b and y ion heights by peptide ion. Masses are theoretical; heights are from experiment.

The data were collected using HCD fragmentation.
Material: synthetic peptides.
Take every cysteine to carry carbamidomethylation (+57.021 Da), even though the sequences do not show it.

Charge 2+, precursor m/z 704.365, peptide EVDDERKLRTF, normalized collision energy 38
166.086	4	y1
229.118	5	b2
267.134	6	y2
344.145	1	b3
410.761	24	y6^2
423.235	8	y3
475.283	100	y7^2
532.796	41	y8^2
536.319	12	y4
571.302	19	b9^2
590.309	7	y9^2
621.826	20	b10^2
639.844	12	y10^2
664.414	16	y5
744.316	3	b6
872.411	4	b7
985.495	2	b8

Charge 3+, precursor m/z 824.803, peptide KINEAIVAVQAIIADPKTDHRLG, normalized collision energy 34
189.123	3	y2
242.186	5	b2
243.140	3	b4^2
345.224	5	y3
384.734	6	b7^2
413.730	4	y7^2
420.253	17	b8^2
462.257	43	y8^2
469.787	9	b9^2
482.283	81	y4
485.272	4	b4
533.816	6	b10^2
555.289	5	y10^2
556.309	10	b5
569.335	12	b11^2
597.310	7	y5
611.831	5	y11^2
668.373	8	y12^2
669.393	15	b6
698.358	19	y6
767.920	5	y14^2
768.461	16	b7
826.453	5	y7
839.499	26	b8
923.506	100	y8
938.549	19	b18^2
938.567	19	b9
1038.533	10	y9
1109.570	18	y10
1137.663	12	b11
1222.654	15	y11
1335.738	5	y12
1406.775	4	y13

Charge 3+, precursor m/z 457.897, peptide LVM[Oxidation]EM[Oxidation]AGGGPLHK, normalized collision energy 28
147.113	22	y1
213.160	23	b2
276.169	3	y5^2
284.172	13	y2
304.679	5	y6^2
333.190	13	y7^2
360.195	7	b3
368.709	6	y8^2
442.226	6	y9^2
489.238	13	b4
494.309	8	y4
506.748	12	y10^2
551.330	7	y5
580.265	100	y11^2
608.352	26	y6
629.800	36	y12^2
636.273	16	b5
665.373	29	y7
736.410	16	y8
883.445	5	y9
1012.488	3	y10

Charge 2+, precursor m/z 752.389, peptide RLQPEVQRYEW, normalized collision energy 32
205.097	23	y1
270.192	12	b2
312.677	4	b5^2
334.140	4	y2
362.211	4	b6^2
398.251	59	b3
426.240	3	b7^2
495.304	3	b4
497.203	2	y3
504.291	69	b8^2
553.767	8	y8^2
585.823	14	b9^2
624.346	53	b5
650.344	100	b10^2
653.304	6	y4
723.415	39	b6
781.363	7	y5
851.473	29	b7
880.431	28	y6
1009.474	4	y7
1106.526	58	y8
1234.585	17	y9
1347.669	19	y10

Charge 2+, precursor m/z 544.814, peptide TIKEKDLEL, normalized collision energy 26
132.102	13	y1
215.139	35	b2
261.145	7	y2
374.229	2	y3
414.745	6	b7^2
437.748	64	y7^2
472.277	5	b4
479.266	48	b8^2
494.290	8	y8^2
617.350	6	y5
715.398	7	b6
746.393	23	y6
828.483	12	b7
874.488	100	y7
957.525	14	b8

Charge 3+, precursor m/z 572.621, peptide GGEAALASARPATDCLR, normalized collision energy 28
115.050	8	b2
175.119	2	y1
244.093	18	b3
288.203	1	y2
315.130	14	b4
386.167	13	b5
416.703	2	y7^2
442.733	1	b10^2
448.234	7	y3
491.259	1	b11^2
494.753	3	y8^2
499.251	5	b6
530.272	10	y9^2
563.261	1	y4
573.788	42	y10^2
577.302	1	b13^2
609.306	100	y11^2
657.320	2	b8
664.308	1	y5
665.848	92	y12^2
701.367	78	y13^2
736.886	48	y14^2
771.372	1	b16^2
801.407	5	y15^2
832.398	10	y7
884.458	1	b10

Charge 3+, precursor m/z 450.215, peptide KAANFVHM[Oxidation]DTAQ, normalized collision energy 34
147.076	100	y1
200.139	7	b2
218.114	8	y2
271.176	5	b3
384.711	25	b7^2
385.219	16	b4
458.229	13	b8^2
515.742	46	b9^2
532.288	9	b5
566.266	13	b10^2
601.785	4	b11^2
631.356	13	b6
768.415	16	b7